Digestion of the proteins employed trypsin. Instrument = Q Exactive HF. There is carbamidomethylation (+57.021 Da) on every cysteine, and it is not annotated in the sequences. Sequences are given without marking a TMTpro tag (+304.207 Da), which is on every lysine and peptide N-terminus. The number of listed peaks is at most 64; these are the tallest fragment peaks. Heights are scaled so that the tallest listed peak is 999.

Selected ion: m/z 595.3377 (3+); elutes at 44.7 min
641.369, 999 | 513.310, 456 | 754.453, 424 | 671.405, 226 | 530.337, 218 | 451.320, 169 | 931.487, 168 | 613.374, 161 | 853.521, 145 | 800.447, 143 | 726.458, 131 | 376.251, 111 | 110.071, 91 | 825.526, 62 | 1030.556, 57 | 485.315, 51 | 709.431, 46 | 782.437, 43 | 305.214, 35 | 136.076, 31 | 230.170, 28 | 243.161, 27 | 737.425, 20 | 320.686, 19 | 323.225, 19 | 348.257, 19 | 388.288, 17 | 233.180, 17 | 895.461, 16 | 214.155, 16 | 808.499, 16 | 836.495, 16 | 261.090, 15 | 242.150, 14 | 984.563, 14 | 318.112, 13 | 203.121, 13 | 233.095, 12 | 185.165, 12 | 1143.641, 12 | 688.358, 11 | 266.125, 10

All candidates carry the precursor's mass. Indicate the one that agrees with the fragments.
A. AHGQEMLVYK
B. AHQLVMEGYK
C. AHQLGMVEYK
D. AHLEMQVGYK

B (AHQLVMEGYK).

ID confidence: confident
Fragment assignments: 641.369 (b3) | 513.310 (b2) | 754.453 (b4) | 671.405 (y3) | 451.320 (y1) | 931.487 (y5) | 613.374 (a3) | 853.521 (b5) | 800.447 (y4) | 726.458 (a4) | 376.251 (b1) | 110.071 (imm. H) | 825.526 (a5) | 1030.556 (y6) | 485.315 (a2) | 782.437 (y4-H2O) | 305.214 (tag ion) | 136.076 (imm. Y) | 737.425 (b4-NH3) | 348.257 (a1) | 214.155 (internal-QL-CO) | 836.495 (b5-NH3) | 261.090 (internal-ME) | 242.150 (internal-QL) | 984.563 (b6) | 318.112 (internal-MEG) | 233.095 (internal-ME-CO) | 1143.641 (y7) | 266.125 (internal-HQ)